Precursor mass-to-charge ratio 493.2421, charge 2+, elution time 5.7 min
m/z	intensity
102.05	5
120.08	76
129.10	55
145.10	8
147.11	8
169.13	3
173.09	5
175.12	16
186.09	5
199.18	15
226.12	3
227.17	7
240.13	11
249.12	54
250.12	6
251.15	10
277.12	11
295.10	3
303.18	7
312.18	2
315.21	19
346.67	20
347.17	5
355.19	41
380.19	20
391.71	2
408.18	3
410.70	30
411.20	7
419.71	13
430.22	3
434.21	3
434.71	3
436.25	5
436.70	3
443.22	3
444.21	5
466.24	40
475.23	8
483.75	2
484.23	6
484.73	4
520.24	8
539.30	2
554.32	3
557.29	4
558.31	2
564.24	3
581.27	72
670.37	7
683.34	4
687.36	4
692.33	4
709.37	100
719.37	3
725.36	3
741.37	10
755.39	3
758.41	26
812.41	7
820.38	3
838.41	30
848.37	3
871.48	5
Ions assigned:
102.05	Imm-E
120.08	Imm-F
175.12	y(1)
249.12	a(2)
277.12	b(2)
303.18	y(2)
346.67	y(5)-NH3 2+
355.19	y(5) 2+
410.70	y(6)-H2O 2+
411.20	y(6)-NH3 2+
419.71	y(6) 2+
466.24	y(3)
484.23	prec-H2O 2+
484.73	prec-NH3 2+
520.24	b(4)
564.24	y(4)-NH3
581.27	y(4)
692.33	y(5)-NH3
709.37	y(5)
838.41	y(6)
Sequence: FEKDYQR (confidence 99%)
Molecular formula: C44H64N12O14; Monoisotopic mass: 984.4665 Da; Precursor mass error: +3.2 ppm; Matched intensity: 63%; Protein's organism: Acididesulfobacillus acetoxydans; Observed mass: 984.470 Da; Order taken from the database: none

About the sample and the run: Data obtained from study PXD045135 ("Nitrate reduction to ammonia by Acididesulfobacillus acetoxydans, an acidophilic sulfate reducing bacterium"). Taxonomy: Acididesulfobacillus acetoxydans. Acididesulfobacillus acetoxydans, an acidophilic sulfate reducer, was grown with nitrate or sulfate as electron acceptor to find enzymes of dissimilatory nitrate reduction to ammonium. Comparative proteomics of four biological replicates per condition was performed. Recorded for this sample: strain: DSM 29876; material: cells; medium: anoxic basal medium with glycerol and yeast extract; time: mid-exponential phase; treatment: sulfate as electron acceptor (20 mM sulfate). The protease here was trypsin. How were the spectra acquired? On Orbitrap Exploris 480, using HCD.